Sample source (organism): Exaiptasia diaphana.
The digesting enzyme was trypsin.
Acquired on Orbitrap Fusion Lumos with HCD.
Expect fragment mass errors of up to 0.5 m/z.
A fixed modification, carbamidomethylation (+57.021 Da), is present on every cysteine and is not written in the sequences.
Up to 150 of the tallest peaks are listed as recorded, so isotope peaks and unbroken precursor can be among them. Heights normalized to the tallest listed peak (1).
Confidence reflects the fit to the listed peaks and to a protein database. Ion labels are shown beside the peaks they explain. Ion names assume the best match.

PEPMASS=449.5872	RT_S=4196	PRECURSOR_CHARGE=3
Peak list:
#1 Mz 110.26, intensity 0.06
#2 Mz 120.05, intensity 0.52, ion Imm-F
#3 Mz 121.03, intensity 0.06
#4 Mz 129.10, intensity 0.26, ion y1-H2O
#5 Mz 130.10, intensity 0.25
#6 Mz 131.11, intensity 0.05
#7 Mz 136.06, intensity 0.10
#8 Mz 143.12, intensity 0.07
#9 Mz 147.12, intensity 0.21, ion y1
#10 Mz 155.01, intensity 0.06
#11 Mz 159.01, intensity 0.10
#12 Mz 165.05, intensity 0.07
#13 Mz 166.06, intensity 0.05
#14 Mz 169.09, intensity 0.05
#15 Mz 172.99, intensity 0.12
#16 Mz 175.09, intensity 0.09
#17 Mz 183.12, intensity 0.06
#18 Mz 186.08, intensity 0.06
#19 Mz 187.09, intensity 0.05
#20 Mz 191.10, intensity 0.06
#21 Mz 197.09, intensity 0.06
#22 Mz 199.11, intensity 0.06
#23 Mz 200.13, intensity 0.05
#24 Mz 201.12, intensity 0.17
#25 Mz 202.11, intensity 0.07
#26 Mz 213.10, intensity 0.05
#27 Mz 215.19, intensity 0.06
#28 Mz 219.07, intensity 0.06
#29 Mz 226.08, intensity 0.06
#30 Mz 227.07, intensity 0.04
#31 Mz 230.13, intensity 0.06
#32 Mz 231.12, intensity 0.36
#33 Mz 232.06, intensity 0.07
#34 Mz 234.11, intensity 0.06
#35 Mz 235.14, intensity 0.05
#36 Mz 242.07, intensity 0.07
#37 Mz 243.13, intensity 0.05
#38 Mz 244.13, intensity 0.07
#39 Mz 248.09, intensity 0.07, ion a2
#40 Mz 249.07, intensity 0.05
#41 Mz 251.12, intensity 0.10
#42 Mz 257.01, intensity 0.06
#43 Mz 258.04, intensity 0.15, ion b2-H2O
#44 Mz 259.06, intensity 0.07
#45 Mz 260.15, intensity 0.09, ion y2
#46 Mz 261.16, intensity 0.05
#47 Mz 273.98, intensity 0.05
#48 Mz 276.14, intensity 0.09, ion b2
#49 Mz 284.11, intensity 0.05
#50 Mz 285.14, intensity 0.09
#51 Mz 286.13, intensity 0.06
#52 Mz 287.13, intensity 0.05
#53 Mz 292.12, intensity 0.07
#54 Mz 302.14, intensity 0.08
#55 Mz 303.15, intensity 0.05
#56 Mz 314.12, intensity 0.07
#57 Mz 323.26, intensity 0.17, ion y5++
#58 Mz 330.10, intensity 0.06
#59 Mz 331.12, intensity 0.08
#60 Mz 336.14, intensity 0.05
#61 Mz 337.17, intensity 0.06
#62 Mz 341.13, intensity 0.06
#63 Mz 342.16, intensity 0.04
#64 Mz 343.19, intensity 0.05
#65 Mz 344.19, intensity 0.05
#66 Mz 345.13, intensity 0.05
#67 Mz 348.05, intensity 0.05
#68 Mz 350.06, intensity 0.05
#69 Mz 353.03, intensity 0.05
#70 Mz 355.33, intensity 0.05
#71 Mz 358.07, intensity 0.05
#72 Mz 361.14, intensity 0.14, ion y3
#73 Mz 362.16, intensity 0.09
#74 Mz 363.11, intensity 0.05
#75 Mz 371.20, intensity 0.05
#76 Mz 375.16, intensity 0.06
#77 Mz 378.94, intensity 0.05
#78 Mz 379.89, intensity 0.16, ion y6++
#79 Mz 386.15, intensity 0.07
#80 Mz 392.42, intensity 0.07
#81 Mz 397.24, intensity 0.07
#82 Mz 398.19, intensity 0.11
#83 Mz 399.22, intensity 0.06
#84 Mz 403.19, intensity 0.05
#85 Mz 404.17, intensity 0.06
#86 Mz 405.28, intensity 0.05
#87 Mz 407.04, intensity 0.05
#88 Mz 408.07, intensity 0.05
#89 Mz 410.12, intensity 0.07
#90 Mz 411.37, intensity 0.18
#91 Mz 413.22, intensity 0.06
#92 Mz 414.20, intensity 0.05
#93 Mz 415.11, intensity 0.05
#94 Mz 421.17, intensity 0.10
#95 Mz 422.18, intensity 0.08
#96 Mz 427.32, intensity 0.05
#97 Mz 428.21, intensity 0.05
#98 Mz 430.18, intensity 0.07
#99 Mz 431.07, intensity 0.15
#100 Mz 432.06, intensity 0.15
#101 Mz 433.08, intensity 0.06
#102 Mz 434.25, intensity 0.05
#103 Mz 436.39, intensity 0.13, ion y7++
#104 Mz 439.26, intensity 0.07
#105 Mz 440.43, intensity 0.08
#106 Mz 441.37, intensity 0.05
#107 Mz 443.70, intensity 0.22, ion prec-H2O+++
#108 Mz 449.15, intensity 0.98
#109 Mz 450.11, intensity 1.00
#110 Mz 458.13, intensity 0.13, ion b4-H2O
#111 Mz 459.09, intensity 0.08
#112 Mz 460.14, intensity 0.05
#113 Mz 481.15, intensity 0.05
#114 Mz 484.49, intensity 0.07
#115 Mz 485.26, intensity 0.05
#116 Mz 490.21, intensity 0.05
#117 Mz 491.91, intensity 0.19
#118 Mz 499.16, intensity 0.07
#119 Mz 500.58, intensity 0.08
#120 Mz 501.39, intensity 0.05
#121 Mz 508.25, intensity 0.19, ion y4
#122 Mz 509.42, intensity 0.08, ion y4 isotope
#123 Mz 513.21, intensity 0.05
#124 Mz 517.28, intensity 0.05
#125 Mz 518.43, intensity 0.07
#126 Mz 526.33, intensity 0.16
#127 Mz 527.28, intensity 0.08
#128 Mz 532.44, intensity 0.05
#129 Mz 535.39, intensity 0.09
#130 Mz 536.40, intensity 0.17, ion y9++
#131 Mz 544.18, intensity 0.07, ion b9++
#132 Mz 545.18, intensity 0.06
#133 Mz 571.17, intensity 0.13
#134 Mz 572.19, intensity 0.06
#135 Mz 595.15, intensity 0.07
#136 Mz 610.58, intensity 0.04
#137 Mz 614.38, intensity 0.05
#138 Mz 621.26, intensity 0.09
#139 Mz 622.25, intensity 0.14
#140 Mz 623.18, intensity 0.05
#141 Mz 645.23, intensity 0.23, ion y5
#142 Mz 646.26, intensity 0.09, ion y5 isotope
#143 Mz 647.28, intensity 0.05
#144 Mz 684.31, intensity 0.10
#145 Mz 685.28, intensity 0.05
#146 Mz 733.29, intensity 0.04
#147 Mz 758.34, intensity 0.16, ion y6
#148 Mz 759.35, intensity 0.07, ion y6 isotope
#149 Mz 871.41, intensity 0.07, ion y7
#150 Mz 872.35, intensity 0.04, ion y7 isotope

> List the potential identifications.
1) QFAEILHFTLK (confident, 99%)

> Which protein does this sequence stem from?
CYRIA/CYRIB Rac1 binding domain-containing protein (A0A913XTP9), residues 132 to 142.

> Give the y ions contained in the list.
y1, y2, y3, y4, y5, y6, y7 and y9.

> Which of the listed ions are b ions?
b2 and b9.

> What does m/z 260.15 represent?
m/z 260.15 is labelled y2, which refers to the last 2 residues (LK), charge 1+.